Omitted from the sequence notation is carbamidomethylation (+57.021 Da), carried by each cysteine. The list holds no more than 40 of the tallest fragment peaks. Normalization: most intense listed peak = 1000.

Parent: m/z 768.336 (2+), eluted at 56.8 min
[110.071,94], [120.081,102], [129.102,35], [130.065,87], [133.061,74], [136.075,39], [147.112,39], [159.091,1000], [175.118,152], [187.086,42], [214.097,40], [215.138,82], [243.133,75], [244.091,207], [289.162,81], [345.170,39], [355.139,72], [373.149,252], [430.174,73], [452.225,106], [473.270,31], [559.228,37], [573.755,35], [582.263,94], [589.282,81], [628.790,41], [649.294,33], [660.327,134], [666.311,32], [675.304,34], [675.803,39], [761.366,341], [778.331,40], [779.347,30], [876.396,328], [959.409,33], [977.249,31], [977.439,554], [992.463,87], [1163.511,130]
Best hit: ADWWTN(deam)TAHYNR [0.99]
Modified residues: deamidation on N6
Formula: C69H90N20O21
Monoisotopic mass: 1534.6589 Da
Bonds covered: 10 of 11
From protein: Pre-mRNA-processing-splicing factor 8 (PRPF8, Q6P2Q9)
Position in protein: 747-758
Organism: Homo sapiens
Neutral mass: 1534.657 Da
Annotation:
  175.118 y1
  289.162 y2
  452.225 y3
  589.282 y4
  660.327 y5
  761.366 y6
  876.396 y7
  977.439 y8
  1163.511 y9
  582.263 y9 2+
  675.304 y10 2+
  373.149 b3
  559.228 b4
  573.755 y9-NH3 2+
  355.139 b3-H2O
  110.071 Imm-H
  136.075 Imm-Y
  159.091 Imm-W
  675.803 y10 2+ iso1

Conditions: Organism: Homo sapiens. Sample conditions: strain: K562; treatment: none (nuclear proteome); extract: nuclear extract, FASP digest; method: label-free, SAX fractionation; fraction: SAX pH 4. Peptides were generated by digestion with trypsin. Fragmentation type: HCD.